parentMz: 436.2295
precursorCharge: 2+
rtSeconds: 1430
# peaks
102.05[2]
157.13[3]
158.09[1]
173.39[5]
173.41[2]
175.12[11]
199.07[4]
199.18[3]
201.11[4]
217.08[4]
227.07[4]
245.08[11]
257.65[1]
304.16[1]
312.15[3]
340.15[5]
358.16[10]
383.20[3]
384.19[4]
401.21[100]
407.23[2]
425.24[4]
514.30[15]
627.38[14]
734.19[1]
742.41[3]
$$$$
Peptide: EDLIPER
Estimated probability: 99%
Molecular formula: C37H62N10O14
Precursor error: -0.3 ppm
Explained intensity: 86%
Bond coverage: 6 of 6
Source protein: NADH-quinone oxidoreductase subunit H (nqo8, A0A0D8FWK4)
Location: 76-82
Organism: Ferrimicrobium acidiphilum
Measured neutral mass: 870.444 Da
Order taken from the database: none
What each peak is: 175.12 y1 +R, 304.16 y2 +E, 401.21 y3 +P, 514.30 y4 +I, 257.65 y4^2, 627.38 y5 +L, 742.41 y6 +D, 245.08 b2 +ED, 358.16 b3 +L, 158.09 y1-17, 383.20 y3-18, 384.19 y3-17, 227.07 b2-18, 340.15 b3-18, 102.05 a1, 217.08 a2

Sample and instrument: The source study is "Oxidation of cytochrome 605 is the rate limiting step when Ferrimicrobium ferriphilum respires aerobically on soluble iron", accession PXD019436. Sample from Ferrimicrobium acidiphilum DSM 19497. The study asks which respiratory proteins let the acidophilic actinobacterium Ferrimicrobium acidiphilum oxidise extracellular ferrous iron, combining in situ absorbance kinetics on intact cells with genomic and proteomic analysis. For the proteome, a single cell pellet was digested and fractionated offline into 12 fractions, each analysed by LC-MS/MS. Proteins were digested with trypsin. Instrument = Orbitrap Fusion; fragmentation = HCD.